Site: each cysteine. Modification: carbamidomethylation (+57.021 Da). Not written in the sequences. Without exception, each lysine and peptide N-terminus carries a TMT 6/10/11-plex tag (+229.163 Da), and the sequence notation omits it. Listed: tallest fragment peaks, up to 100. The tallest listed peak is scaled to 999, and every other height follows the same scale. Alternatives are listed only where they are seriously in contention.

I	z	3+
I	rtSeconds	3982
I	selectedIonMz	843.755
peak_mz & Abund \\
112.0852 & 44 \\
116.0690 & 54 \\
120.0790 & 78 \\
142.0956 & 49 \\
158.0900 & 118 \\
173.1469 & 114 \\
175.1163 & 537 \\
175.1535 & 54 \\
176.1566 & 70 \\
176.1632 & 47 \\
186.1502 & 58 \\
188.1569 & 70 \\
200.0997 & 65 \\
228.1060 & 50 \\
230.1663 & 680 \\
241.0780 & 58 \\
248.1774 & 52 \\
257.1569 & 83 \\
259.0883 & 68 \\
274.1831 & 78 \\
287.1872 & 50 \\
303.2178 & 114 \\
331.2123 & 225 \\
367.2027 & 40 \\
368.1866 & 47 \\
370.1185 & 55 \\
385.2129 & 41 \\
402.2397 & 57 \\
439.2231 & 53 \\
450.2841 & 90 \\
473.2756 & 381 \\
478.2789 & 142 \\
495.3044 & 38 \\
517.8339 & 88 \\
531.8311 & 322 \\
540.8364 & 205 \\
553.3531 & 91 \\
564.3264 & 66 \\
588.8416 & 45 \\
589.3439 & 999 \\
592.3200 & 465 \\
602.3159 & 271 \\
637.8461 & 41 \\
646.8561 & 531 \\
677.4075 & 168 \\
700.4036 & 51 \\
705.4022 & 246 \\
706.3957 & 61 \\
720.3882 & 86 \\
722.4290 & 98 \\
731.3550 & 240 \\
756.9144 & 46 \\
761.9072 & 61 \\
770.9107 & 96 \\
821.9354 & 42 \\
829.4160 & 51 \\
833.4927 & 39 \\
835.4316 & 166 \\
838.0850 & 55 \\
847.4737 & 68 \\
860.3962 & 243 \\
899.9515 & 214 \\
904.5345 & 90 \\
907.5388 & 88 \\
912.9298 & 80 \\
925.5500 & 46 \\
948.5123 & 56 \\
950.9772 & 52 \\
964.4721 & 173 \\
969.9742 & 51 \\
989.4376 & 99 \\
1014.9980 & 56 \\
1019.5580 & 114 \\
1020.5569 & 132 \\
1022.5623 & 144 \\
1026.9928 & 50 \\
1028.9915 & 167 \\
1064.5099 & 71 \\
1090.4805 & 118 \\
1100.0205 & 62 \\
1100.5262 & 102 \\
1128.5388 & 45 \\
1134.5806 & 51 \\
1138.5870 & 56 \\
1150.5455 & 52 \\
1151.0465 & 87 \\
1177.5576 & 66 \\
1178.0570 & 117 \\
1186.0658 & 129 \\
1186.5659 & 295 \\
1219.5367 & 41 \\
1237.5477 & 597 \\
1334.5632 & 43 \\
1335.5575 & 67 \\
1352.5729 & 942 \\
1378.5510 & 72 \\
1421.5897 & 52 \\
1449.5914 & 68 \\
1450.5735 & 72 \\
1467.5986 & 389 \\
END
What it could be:
1. TFNIKN(+0.98)DFTEEEEAQVR | near certain
Calculated monoisotopic mass: 2528.2800 Da
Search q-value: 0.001
Source protein: S-phase kinase-associated protein 1 (Skp1, Q9WTX5)
Residues: 138-154
Species: Mus musculus
Observed mass: 2528.243 Da
Stretches of unproven order: none
Annotated peaks:
imm. R-NH3	112.0852
imm. F	120.0790
y1-NH3	158.0900
y1	175.1163
internal AQ	200.0997
cleaved tag	230.1663
internal EE-H2O	241.0780
y2-NH3	257.1569
internal EE	259.0883
y2	274.1831
a1	303.2178
b1	331.2123
y3-NH3	385.2129
y3	402.2397
a2	450.2841
y4	473.2756
b2	478.2789
b5++	531.8311
a3	564.3264
b6++	589.3439
b3	592.3200
y5	602.3159
b7-H2O++	637.8461
b7++	646.8561
a4	677.4075
internal NIKN(+0.98)	700.4036
b4	705.4022
b8++	720.3882
y6	731.3550
b9-H2O++	761.9072
b9++	770.9107
b10++	835.4316
precursor-NH3+++	838.0850
y7	860.3962
b11++	899.9515
y13++	912.9298
b12++	964.4721
y8	989.4376
b13++	1028.9915
b14++	1064.5099
y9	1090.4805
y16++	1100.0205
y16++ iso1	1100.5262
b15++	1128.5388
y10-H2O	1219.5367
y10	1237.5477
y11-H2O	1334.5632
y11-NH3	1335.5575
y11	1352.5729
y12-H2O	1449.5914
y12-NH3	1450.5735
y12	1467.5986

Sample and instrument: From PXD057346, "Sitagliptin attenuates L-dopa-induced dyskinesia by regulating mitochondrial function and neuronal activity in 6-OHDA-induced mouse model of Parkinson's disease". Material from Mus musculus was analysed. Sample conditions: run type: fraction series; material: striatum; mixed conditions: vehicle + L-dopa and sitagliptin + L-dopa; fraction: fraction 11. Digested with trypsin. Spectra were acquired by HCD fragmentation; the instrument was Orbitrap Exploris 240.